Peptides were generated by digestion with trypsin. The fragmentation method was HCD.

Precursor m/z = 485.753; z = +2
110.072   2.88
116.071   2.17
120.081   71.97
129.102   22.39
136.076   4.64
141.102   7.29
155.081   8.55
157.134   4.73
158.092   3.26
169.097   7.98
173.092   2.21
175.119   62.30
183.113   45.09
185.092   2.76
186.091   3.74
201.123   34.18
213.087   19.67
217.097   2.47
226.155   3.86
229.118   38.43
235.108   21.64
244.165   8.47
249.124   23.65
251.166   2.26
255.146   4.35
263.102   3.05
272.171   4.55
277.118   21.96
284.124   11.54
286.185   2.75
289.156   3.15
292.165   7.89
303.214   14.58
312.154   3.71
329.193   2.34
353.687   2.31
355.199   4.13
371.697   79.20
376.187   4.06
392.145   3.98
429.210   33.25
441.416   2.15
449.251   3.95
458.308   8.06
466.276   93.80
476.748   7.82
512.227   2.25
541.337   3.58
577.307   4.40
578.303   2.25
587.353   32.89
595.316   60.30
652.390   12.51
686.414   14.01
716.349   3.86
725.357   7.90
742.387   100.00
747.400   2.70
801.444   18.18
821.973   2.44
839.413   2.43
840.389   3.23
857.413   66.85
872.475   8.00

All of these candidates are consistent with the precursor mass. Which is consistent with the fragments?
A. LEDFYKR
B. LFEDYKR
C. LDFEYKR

C
b and y ions matched: 5 for A, 5 for B and 10 for C.

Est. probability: 99%
Fragment ions: 175.119 (y1), 303.214 (y2), 466.276 (y3), 595.316 (y4), 742.387 (y5), 371.697 (y5(2+)), 857.413 (y6), 429.210 (y6(2+)), 229.118 (b2), 376.187 (b3), 158.092 (y1-17), 286.185 (y2-17), 449.251 (y3-17), 577.307 (y4-18), 289.156 (y4-18(2+)), 725.357 (y5-17), 840.389 (y6-17), 201.123 (a2), 476.748 (parent-18(2+)), 235.108 (int DF-28), 249.124 (int FE-28), 263.102 (int DF), 277.118 (int FE), 292.165 (int YK), 392.145 (int DFE), 120.081 (F immonium), 136.076 (Y immonium)